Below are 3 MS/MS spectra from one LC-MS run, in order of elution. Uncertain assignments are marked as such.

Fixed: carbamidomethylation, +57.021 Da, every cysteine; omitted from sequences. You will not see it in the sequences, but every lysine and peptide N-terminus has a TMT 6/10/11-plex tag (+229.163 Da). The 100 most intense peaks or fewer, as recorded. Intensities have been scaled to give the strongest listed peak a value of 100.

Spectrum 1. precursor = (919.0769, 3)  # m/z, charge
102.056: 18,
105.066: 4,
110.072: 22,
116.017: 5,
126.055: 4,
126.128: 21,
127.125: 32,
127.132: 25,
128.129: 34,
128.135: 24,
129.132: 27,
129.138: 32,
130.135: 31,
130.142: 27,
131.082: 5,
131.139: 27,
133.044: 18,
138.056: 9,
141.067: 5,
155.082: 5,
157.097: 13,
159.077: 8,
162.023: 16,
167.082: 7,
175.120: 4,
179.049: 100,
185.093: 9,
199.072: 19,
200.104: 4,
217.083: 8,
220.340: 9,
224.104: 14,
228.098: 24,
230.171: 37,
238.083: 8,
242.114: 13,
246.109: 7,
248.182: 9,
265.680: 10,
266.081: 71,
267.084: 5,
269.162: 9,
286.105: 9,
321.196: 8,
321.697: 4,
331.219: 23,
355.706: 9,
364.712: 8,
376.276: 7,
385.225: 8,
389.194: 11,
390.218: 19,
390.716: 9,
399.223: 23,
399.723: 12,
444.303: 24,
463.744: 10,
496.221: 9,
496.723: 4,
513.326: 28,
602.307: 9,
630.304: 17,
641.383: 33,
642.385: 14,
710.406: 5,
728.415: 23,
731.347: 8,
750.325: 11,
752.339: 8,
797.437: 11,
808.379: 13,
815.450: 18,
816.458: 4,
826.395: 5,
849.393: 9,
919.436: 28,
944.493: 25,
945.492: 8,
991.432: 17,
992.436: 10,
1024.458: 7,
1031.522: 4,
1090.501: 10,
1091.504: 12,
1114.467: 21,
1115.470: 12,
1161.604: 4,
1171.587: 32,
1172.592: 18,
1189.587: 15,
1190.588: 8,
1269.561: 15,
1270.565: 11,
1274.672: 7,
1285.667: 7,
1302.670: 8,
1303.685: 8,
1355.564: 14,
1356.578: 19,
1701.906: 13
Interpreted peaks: 102.06: immonium E, 110.07: immonium H, 126.13: reporter, 127.13: reporter, 127.13: reporter, 128.13: reporter, 128.14: reporter, 129.13: reporter, 129.14: reporter, 130.14: reporter, 130.14: reporter, 131.08: internal-GT-CO, 131.14: reporter, 133.04: immonium C(cam), 141.07: internal-GT-H2O, 155.08: internal-GP, 157.10: internal-PS-CO, 159.08: internal-GT, 167.08: internal-PS-H2O, 179.05: y1, 185.09: internal-PS, 199.07: internal-SE-H2O, 217.08: internal-SE, 224.10: internal-PSG-H2O, 228.10: internal-SGT-H2O, 230.17: cleaved tag, 242.11: internal-PSG, 246.11: internal-SGT, 266.08: y2, 267.08: y2 isotope, 331.22: b1, 389.19: internal-PPGH, 399.22: internal-TLPS, 444.30: b2, 513.33: b3-H3PO4, 641.38: b4-H3PO4, 642.39: b4-H3PO4 isotope, 728.42: b5-H3PO4, 808.38: b5-H2O, 815.45: b6-H3PO4, 816.46: b6-H3PO4 isotope, 826.40: b5, 944.49: b7-H3PO4, 945.49: b7-H3PO4 isotope, 1024.46: b7-H2O, 1031.52: b8-H3PO4, 1114.47: y10, 1115.47: y10 isotope, 1189.59: b10-H3PO4, 1190.59: b10-H3PO4 isotope, 1269.56: b10-H2O, 1270.57: b10-H2O isotope, 1302.67: b11-H3PO4, 1355.56: y13, 1356.58: y13 isotope
Proposed peptide: TLS[Phospho]QSSESGTLPSGPPGHTMEVSC (prob. 99%)
Calculated mass: 2754.2081 Da | Mass error: +0.3 ppm | Backbone bonds with an ion: 7 of 23 | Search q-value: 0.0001 | Source protein: Protein NDRG2 (Ndrg2, Q9QYG0)

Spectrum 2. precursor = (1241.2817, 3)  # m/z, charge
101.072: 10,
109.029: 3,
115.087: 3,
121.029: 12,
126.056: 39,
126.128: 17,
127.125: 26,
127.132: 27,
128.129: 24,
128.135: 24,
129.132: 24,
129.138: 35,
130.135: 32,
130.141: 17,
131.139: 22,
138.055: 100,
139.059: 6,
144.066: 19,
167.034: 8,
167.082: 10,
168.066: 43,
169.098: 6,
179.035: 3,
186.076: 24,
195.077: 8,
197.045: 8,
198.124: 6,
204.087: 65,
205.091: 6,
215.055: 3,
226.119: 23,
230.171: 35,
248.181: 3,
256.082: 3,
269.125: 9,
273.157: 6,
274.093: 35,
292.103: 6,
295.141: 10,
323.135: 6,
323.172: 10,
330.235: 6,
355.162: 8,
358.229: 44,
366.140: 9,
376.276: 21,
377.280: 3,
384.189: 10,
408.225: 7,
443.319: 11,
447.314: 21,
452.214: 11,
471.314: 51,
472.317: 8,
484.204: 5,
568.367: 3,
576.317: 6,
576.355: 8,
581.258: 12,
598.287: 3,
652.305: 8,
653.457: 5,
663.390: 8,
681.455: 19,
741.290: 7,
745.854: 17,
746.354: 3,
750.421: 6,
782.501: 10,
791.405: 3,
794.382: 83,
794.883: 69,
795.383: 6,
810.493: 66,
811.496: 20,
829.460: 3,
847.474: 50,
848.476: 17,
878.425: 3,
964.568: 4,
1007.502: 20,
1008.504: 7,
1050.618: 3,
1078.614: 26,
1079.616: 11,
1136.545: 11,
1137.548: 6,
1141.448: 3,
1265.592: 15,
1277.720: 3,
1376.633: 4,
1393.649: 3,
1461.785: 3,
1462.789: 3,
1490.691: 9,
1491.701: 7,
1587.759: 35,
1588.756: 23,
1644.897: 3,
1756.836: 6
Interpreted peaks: 101.07: immonium Q, 126.13: reporter, 127.13: reporter, 127.13: reporter, 128.13: reporter, 128.14: reporter, 129.13: reporter, 129.14: reporter, 130.14: reporter, 130.14: reporter, 131.14: reporter, 169.10: internal-PA, 198.12: internal-PQ-CO, 226.12: internal-PQ, 230.17: cleaved tag, 269.13: internal-PGN, 323.17: internal-PQP, 330.24: a1, 355.16: internal-PQE, 358.23: b1, 376.28: y1, 377.28: y1 isotope, 384.19: internal-PTGQ, 443.32: a2, 447.31: y2, 452.21: internal-PPQE, 471.31: b2, 472.32: b2 isotope, 484.20: internal-PQEE, 568.37: b3, 576.36: y3, 581.26: internal-PPQEE, 653.46: a4, 663.39: y4, 681.46: b4, 741.29: internal-PPQEEC, 745.85: y11++, 746.35: y11++ isotope, 750.42: y5, 782.50: a5, 794.38: y12++, 794.88: y12++ isotope, 795.38: y12++ 2nd isotope, 810.49: b5, 811.50: b5 isotope, 829.46: y6-H2O, 847.47: y6, 848.48: y6 isotope, 878.43: y14++, 964.57: b7, 1007.50: y7, 1008.50: y7 isotope, 1050.62: a8, 1078.61: b8, 1079.62: b8 isotope, 1136.55: y8, 1137.55: y8 isotope, 1265.59: y9, 1376.63: y10-NH3, 1393.65: y10, 1461.79: b12, 1462.79: b12 isotope, 1490.69: y11, 1491.70: y11 isotope, 1587.76: y12, 1588.76: y12 isotope
Proposed peptide: QLPLEPGNPTGQIS[Phospho]PQPAPPQEECPSSEAK (prob. 95%)
Calculated mass: 3720.8112 Da | Mass error: +3.2 ppm | Backbone bonds with an ion: 21 of 29 | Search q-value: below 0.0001 | Source protein: MAP7 domain-containing protein 1 (Map7d1, A2AJI0)

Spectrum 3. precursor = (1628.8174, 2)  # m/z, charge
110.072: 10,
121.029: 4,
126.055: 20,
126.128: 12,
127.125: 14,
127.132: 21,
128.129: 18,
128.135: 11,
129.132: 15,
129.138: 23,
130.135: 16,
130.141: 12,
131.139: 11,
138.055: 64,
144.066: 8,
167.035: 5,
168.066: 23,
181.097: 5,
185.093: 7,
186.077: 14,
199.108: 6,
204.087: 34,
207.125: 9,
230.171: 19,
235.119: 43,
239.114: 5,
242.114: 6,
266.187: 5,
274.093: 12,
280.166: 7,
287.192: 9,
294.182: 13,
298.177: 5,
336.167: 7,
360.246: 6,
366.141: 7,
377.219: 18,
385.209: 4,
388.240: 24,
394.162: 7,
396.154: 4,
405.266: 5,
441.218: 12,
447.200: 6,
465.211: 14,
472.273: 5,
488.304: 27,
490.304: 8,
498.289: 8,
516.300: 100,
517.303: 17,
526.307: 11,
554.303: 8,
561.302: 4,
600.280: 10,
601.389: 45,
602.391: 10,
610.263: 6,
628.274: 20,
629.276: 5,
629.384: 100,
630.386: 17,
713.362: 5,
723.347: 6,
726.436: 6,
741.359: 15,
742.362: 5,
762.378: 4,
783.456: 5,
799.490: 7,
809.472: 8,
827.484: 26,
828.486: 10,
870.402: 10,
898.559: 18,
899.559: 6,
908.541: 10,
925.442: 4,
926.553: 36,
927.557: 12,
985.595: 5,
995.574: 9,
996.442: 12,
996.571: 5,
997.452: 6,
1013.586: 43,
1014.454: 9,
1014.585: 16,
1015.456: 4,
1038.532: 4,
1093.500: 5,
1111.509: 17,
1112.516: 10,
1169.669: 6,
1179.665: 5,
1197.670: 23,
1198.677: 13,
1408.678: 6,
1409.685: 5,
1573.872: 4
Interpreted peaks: 110.07: immonium H, 126.13: reporter, 127.13: reporter, 127.13: reporter, 128.13: reporter, 128.14: reporter, 129.13: reporter, 129.14: reporter, 130.14: reporter, 130.14: reporter, 131.14: reporter, 181.10: internal-PT-H2O, 185.09: y2-H2O, 199.11: internal-PT, 207.13: internal-PH-CO, 230.17: cleaved tag, 235.12: internal-PH, 242.11: y3-H2O, 280.17: internal-PTV-H2O, 287.19: b1, 294.18: internal-PPV, 298.18: internal-PTV, 360.25: a2, 385.21: internal-PTVS, 388.24: b2, 441.22: internal-PPVM[Oxidation], 488.30: a3, 498.29: b3-H2O, 516.30: b3, 517.30: b3 isotope, 554.30: internal-PPVM[Oxidation]I, 601.39: a4, 602.39: a4 isotope, 629.38: b4, 630.39: b4 isotope, 726.44: b5, 799.49: a6, 809.47: b6-H2O, 827.48: b6, 828.49: b6 isotope, 898.56: a7, 899.56: a7 isotope, 908.54: b7-H2O, 926.55: b7, 927.56: b7 isotope, 985.60: a8, 995.57: b8-H2O, 996.57: b8-H2O isotope, 1013.59: b8, 1014.45: y9-H3PO4, 1014.59: b8 isotope, 1015.46: y9-H3PO4 isotope, 1111.51: y10-H3PO4, 1112.52: y10-H3PO4 isotope, 1169.67: a10, 1179.67: b10-H2O, 1197.67: b10, 1198.68: b10 isotope, 1408.68: y13-H3PO4, 1409.69: y13-H3PO4 isotope, 1573.87: b14-CH4SO
Proposed peptide: GTQLPTVSPSPPVM[Oxidation]IPTVPHT[Phospho]EYIEGSP (prob. 40%); alternatively GTQLPTVSPSPPVM[Oxidation]IPT[Phospho]VPHTEYIEGSP (prob. 30%); alternatively GTQLPTVSPSPPVM[Oxidation]IPTVPHTEYIEGS[Phospho]P (prob. 25%)
Localization is not certain.
Source protein: Microtubule-associated protein 6 (Map6, Q7TSJ2)

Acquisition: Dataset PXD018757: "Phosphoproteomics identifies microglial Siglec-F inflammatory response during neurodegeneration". Sample species: Mus musculus. Phosphoproteomics of mouse models of neurodegeneration (CK-p25, 5XFAD, Tau P301S) in hippocampus and cortex, compared with wild-type or control mice. TMT-multiplexed peptides were enriched for phosphotyrosine, MAPK/CDK substrate motifs or global phosphopeptides. Conditions of this sample: method: TMT labelled, phosphopeptide enrichment, LC-MS/MS. The protein sample was treated with trypsin for digestion. Precursor fragmentation: HCD.